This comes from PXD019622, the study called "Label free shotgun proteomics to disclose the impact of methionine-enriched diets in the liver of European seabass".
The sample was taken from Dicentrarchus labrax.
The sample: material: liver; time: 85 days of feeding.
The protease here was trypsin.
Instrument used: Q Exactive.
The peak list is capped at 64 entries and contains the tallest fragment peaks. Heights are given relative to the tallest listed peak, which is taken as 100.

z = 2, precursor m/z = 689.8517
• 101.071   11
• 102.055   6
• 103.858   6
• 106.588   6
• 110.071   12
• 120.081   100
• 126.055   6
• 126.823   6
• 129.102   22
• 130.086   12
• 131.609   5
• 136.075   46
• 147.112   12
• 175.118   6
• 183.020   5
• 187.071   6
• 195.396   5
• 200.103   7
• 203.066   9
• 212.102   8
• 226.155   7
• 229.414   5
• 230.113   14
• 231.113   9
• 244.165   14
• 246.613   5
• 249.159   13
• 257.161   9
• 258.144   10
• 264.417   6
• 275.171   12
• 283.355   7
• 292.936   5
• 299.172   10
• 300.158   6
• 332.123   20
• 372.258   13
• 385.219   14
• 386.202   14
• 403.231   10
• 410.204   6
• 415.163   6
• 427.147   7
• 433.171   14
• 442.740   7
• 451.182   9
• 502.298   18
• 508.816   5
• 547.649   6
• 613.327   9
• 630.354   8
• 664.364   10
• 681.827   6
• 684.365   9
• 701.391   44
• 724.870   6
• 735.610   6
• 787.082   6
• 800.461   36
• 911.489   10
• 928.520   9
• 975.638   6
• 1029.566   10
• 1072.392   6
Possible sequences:
#1 DSFTQVAQVQQK, probability 0.99
Mass error: +0.0 ppm | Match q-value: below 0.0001 | Protein match: Epidermal growth factor receptor pathway substrate 15 (A0A8C4IVS3) | Residues whose order the peaks leave open: D1-S2
Explained peaks:
101.071: Imm-Q
120.081: Imm-F
129.102: y1-H2O+
130.086: y1-NH3+
147.112: y1+
200.103: internal AQ
203.066: b2+
212.102: internal TQ-H2O
230.113: internal TQ
257.161: y2-H2O+
258.144: y2-NH3+
275.171: y2+
299.172: internal QVA
332.123: b3-H2O+
385.219: y3-H2O+
386.202: y3-NH3+
403.231: y3+
433.171: b4-H2O+
451.182: b4+
502.298: y4+
613.327: y5-NH3+
630.354: y5+
684.365: y6-NH3+
701.391: y6+
800.461: y7+
911.489: y8-NH3+
928.520: y8+
1029.566: y9+